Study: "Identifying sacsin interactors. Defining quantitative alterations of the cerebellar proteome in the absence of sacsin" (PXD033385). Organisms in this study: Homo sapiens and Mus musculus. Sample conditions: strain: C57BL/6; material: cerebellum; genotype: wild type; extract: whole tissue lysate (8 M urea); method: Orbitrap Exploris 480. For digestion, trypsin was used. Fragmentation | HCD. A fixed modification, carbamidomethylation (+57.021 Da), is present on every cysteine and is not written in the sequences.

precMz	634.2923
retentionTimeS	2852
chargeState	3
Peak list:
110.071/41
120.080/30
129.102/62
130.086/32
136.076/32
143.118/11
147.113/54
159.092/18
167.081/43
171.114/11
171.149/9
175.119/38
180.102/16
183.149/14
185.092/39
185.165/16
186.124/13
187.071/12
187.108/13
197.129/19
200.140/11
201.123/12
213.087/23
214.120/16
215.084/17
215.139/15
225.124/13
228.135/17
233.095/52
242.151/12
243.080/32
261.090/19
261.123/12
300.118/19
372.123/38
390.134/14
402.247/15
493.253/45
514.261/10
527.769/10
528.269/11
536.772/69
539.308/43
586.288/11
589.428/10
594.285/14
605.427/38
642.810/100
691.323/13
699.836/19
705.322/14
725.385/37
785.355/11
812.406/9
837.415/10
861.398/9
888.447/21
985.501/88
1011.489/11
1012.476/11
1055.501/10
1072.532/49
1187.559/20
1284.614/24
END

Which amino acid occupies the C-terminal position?
That is arginine (R).

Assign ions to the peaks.
175.119 -> y1 | 402.247 -> y3 | 539.308 -> y4 | 725.385 -> y5 | 888.447 -> y6 | 985.501 -> y7 | 493.253 -> y7^2 | 1072.532 -> y8 | 536.772 -> y8^2 | 1187.559 -> y9 | 594.285 -> y9^2 | 1284.614 -> y10 | 642.810 -> y10^2 | 699.836 -> y11^2 | 261.090 -> b2 | 390.134 -> b3 | 1055.501 -> y8-NH3 | 527.769 -> y8-H2O^2 | 691.323 -> y11-NH3^2 | 243.080 -> b2-H2O | 372.123 -> b3-H2O | 233.095 -> a2 | 167.081 -> int SP-H2O | 185.092 -> int SP | 200.140 -> int LN-CO | 213.087 -> int PD | 228.135 -> int LN | 261.123 -> int PY | 300.118 -> int PDS | 110.071 -> immonium H | 136.076 -> immonium Y | 159.092 -> immonium W | 528.269 -> y8-H2O^2 isotope

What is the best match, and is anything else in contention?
{"EMELNPDSPYWHQVR": "99%"}

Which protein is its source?
Putative phospholipase B-like 2 (Plbd2, Q3TCN2, Mus musculus), residues 174 to 188.

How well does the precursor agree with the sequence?
The m/z should be 634.2931 in theory, so the error is -1.2 ppm.

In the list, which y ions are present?
y1, y3, y4, y5, y6, y7, y8, y9, y10 and y11.